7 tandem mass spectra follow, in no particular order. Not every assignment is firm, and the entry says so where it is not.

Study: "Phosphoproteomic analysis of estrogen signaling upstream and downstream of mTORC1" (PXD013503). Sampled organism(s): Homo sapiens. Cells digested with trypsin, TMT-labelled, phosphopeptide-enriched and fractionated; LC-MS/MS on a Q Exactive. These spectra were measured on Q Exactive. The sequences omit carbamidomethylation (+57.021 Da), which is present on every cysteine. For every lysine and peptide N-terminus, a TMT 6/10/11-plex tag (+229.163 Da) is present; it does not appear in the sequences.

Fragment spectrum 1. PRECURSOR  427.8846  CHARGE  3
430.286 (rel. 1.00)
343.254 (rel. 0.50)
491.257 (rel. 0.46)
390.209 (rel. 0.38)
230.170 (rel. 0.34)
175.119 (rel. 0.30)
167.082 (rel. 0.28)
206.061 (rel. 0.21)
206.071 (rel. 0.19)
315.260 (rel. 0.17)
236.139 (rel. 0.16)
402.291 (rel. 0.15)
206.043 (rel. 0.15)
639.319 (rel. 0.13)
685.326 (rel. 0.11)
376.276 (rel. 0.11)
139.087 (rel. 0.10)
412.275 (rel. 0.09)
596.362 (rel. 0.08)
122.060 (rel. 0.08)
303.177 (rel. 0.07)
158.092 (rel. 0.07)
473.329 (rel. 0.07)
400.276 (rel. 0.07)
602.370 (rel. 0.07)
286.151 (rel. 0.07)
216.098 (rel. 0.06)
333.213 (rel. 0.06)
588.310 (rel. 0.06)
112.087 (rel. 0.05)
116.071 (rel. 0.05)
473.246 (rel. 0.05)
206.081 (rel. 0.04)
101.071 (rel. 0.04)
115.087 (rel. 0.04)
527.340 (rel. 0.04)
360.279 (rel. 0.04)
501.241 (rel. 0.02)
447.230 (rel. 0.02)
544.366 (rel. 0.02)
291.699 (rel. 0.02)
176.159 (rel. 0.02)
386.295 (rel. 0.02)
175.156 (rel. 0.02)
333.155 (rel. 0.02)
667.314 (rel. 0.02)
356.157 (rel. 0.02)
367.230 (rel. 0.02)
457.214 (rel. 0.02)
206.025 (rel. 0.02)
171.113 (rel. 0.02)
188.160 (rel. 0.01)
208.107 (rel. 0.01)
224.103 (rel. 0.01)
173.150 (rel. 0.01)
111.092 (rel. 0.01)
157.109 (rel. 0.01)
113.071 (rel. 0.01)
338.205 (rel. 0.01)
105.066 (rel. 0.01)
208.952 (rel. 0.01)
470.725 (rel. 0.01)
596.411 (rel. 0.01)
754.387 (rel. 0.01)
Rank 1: LSPS(ph)PTSQR
Estimated confidence: secure, 98%
Could also be: n/a
Modifications: phosphorylation on S4
Mass error: -0.7 ppm
Bonds covered: 8 of 8
Source protein: Prelamin-A/C (LMNA, P02545)
What each peak is:
430.286: b2+
343.254: b1+
491.257: y4+
390.209: y3+
230.170: intact tag
175.119: y1+
315.260: a1+
402.291: a2+
412.275: b2-H2O+
596.362: b4-H3PO4+
303.177: y2+
158.092: y1-NH3+
286.151: y2-NH3+
216.098: int. SQ
588.310: y5+
112.087: R-NH3 immonium
473.246: y4-H2O+
101.071: Q immonium
527.340: b3+
157.109: y1-H2O+
754.387: y7-H3PO4+

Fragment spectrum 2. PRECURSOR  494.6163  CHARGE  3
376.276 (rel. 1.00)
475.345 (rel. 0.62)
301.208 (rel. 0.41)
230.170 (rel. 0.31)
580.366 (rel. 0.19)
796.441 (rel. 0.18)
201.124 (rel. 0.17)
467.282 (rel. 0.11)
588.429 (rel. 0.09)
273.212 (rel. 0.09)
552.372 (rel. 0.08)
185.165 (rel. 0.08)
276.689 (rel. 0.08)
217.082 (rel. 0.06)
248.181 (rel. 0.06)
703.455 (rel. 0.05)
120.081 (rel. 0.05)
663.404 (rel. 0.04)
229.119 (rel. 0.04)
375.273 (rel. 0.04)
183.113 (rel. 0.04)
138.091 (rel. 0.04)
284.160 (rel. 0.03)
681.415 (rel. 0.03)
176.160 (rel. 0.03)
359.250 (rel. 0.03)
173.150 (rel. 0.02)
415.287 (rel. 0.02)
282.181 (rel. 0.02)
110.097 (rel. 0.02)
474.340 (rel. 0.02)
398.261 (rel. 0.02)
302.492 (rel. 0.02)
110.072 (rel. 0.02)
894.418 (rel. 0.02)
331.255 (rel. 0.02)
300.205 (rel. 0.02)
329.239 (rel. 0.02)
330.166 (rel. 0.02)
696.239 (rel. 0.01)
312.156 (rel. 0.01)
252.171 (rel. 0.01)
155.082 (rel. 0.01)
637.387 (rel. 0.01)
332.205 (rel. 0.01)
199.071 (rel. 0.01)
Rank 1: APS(ph)LTDLVK
Estimated confidence: probable, 95%
Could also be: n/a
Modifications: phosphorylation on S3
Mass error: -2.5 ppm
Bonds covered: 6 of 8
Source protein: Zinc finger protein 609 (ZNF609, O15014)
What each peak is:
376.276: y1+
475.345: y2+
301.208: b1+
230.170: intact tag
580.366: b4-H3PO4+
796.441: b6-H3PO4+
201.124: int. DL-CO
467.282: b3-H3PO4+
588.429: y3+
273.212: a1+
217.082: int. TD
703.455: y4+
229.119: int. DL
681.415: b5-H3PO4+
359.250: y1-NH3+
398.261: b2+
894.418: b6+
330.166: int. LTD
312.156: int. LTD-H2O
199.071: int. TD-H2O

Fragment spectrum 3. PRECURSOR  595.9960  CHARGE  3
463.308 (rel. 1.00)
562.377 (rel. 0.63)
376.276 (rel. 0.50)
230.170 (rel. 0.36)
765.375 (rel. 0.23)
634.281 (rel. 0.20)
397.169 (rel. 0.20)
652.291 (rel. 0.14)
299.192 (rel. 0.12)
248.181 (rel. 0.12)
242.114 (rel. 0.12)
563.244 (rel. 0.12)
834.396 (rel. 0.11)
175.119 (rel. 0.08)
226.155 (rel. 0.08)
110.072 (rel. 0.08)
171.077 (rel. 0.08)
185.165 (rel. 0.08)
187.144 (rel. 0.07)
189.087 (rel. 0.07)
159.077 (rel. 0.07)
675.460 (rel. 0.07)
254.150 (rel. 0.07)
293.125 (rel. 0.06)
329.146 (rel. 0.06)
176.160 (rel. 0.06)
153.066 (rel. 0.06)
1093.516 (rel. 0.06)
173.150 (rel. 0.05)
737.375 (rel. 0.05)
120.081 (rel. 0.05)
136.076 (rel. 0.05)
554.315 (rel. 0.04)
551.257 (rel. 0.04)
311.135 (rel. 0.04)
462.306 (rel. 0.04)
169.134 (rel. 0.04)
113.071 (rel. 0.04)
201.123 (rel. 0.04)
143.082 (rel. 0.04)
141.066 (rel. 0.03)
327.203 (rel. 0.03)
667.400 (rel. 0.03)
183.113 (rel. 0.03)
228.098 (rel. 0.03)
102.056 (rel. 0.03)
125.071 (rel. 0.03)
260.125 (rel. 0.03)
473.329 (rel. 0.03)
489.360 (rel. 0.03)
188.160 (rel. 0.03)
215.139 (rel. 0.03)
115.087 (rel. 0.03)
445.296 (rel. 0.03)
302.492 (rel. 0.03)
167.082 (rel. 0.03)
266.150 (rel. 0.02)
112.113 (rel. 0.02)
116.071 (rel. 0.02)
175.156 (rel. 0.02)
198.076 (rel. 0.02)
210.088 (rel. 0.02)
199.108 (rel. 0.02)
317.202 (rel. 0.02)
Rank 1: S(ph)PSAISTGTLVSK
Estimated confidence: secure, 98%
Could also be: n/a
Modifications: phosphorylation on S1
Mass error: -1.6 ppm
Bonds covered: 7 of 12
Source protein: Histone-lysine N-methyltransferase ASH1L (ASH1L, Q9NR48)
What each peak is:
463.308: y2+
562.377: y3+
376.276: y1+
230.170: intact tag
765.375: b5+
634.281: b4-H2O+
397.169: b1+
652.291: b4+
242.114: int. TGT-H2O
563.244: b3-H2O+
834.396: b6-H2O+
171.077: int. ST-H2O
187.144: int. TL-CO
189.087: int. ST
159.077: int. SA
675.460: y4+
1093.516: b9-H2O+
737.375: a5+
554.315: b4-H3PO4+
201.123: int. IS
141.066: int. SA-H2O
667.400: b5-H3PO4+
183.113: int. IS-H2O
260.125: int. TGT
215.139: int. TL
445.296: y2-H2O+

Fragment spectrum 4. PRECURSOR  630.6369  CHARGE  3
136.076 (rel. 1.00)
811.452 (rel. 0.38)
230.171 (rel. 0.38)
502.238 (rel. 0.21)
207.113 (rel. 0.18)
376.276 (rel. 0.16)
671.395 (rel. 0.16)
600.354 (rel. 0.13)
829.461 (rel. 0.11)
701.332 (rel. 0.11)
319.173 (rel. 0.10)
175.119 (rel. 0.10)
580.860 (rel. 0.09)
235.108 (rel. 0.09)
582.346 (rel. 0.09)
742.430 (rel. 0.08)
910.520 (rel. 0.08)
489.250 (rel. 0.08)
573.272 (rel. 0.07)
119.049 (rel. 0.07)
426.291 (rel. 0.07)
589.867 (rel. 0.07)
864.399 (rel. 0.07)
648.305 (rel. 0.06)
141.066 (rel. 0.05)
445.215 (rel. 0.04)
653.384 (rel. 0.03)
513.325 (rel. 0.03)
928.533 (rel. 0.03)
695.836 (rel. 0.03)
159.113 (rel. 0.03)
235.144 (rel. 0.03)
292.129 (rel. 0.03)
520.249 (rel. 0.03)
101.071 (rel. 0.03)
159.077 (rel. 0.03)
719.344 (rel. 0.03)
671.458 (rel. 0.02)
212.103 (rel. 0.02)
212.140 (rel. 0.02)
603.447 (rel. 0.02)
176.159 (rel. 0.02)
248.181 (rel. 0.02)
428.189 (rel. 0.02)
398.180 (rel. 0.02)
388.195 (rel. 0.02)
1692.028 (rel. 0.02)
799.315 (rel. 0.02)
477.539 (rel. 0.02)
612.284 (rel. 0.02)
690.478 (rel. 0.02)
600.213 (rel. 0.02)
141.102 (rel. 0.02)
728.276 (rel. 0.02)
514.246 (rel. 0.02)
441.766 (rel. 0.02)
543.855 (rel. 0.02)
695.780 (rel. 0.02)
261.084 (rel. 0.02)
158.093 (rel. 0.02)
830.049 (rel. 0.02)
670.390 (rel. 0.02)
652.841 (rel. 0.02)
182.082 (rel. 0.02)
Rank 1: PVSSAASVYAGAGGS(ph)GSR
Estimated confidence: probable, 90%
Could also be: PVSSAASVYAGAGGSGS(ph)R (outside chance, 5%)
These differ only in where the modification sits.
Modifications: phosphorylation on S15
Mass error: +0.3 ppm
Bonds covered: 12 of 17
Source protein: Keratin, type I cytoskeletal 18 (KRT18, P05783)
What each peak is, taking the likeliest candidate:
136.076: Y immonium
811.452: b7-H2O+
230.171: intact tag
502.238: y6-H3PO4+
207.113: int. YA-CO
671.395: b5+
600.354: b4+
829.461: b7+
701.332: y9-H3PO4+
319.173: y3+
175.119: y1+
235.108: int. YA
582.346: b4-H2O+
742.430: b6+
910.520: b8-H2O+
573.272: y7-H3PO4+
426.291: b2+
864.399: y10-H3PO4+
141.066: int. SA-H2O
445.215: y5-H3PO4+
653.384: b5-H2O+
513.325: b3+
928.533: b8+
292.129: int. YAG
159.077: int. SA
388.195: y4-H3PO4+
799.315: y9+
600.213: y6+
728.276: y8+
158.093: y1-NH3+

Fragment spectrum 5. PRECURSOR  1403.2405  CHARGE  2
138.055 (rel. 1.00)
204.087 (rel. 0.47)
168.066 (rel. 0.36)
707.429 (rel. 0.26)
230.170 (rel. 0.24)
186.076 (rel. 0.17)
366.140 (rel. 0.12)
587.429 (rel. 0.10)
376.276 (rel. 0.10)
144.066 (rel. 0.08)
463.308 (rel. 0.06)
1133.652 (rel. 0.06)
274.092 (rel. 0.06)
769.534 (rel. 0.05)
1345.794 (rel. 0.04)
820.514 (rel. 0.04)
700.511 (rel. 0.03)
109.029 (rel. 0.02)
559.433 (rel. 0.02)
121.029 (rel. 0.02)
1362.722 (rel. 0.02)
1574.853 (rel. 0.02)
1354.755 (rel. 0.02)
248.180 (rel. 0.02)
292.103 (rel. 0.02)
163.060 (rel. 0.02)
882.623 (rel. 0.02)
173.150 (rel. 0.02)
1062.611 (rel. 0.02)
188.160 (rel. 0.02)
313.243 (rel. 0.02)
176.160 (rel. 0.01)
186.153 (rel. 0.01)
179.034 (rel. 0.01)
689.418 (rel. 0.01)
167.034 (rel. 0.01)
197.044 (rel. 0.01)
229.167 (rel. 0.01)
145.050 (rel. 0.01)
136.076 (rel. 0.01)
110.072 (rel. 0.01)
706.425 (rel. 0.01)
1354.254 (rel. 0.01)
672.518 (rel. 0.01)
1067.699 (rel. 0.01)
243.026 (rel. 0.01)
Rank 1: KLS(ph)LGQYDNDAGGQLPFSK
Estimated confidence: secure, 99%
Could also be: n/a
Modifications: phosphorylation on S3
Mass error: -1.9 ppm
Bonds covered: 9 of 18
Source protein: Tensin-3 (TNS3, Q68CZ2)
What each peak is:
707.429: y4+
230.170: intact tag
587.429: b1+
376.276: y1+
463.308: y2+
1133.652: y9+
769.534: b3-H3PO4+
1345.794: b8-H3PO4+
820.514: y5+
700.511: b2+
559.433: a1+
1362.722: y11+
1574.853: b10-H3PO4+
1354.755: prec-H3PO4++ isotope
882.623: b4-H3PO4+
1062.611: y8+
689.418: y4-H2O+
136.076: Y immonium
1354.254: prec-H3PO4++
672.518: a2+
1067.699: b6-H3PO4+

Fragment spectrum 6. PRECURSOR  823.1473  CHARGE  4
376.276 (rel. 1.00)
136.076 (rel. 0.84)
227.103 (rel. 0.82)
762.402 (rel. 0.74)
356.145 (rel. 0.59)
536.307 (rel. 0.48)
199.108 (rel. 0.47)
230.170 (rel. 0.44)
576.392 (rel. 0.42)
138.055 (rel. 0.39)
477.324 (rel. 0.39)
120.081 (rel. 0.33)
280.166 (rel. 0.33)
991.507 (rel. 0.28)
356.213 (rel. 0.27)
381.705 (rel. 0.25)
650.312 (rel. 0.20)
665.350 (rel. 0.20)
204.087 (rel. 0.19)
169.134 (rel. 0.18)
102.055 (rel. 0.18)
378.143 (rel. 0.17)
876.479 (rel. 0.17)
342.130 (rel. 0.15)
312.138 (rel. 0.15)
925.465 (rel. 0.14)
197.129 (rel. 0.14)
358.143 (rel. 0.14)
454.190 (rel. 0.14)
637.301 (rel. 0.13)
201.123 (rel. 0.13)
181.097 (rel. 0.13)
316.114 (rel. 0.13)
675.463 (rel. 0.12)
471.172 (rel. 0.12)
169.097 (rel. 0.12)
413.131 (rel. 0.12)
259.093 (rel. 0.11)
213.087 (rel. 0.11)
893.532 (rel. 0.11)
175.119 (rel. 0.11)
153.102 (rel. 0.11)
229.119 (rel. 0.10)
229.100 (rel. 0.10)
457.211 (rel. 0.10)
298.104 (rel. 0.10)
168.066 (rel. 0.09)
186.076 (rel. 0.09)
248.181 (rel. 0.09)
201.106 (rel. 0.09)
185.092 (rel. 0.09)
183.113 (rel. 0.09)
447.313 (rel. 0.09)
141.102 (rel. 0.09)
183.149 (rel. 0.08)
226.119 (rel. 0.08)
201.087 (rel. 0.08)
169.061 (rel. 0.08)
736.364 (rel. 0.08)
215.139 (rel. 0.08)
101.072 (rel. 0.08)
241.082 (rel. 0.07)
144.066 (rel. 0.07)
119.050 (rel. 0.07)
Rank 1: unknown

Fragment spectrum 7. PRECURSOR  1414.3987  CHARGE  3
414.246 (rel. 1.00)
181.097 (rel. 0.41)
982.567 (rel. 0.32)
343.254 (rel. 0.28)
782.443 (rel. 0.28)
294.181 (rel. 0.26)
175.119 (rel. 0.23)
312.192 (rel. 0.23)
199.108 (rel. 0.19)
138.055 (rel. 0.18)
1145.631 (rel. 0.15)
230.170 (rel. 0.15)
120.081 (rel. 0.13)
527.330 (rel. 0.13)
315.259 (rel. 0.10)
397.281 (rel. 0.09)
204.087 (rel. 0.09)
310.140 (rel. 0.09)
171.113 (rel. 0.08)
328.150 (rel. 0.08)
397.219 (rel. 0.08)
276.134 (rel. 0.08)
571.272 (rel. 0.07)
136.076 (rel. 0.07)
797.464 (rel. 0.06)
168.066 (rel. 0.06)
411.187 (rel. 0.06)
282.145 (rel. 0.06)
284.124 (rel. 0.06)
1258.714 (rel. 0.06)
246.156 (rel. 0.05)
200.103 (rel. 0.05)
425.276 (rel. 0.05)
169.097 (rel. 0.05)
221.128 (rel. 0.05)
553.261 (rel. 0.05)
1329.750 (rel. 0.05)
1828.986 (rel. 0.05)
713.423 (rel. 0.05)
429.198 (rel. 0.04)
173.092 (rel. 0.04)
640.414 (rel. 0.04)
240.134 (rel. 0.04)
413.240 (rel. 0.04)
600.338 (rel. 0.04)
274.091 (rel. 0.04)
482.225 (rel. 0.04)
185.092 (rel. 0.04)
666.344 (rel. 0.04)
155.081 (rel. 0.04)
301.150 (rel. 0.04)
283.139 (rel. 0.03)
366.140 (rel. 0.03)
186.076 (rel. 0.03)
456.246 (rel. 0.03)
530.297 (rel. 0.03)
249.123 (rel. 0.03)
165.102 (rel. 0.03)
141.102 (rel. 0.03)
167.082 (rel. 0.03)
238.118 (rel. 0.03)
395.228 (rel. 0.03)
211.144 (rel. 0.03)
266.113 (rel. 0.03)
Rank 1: no reliable match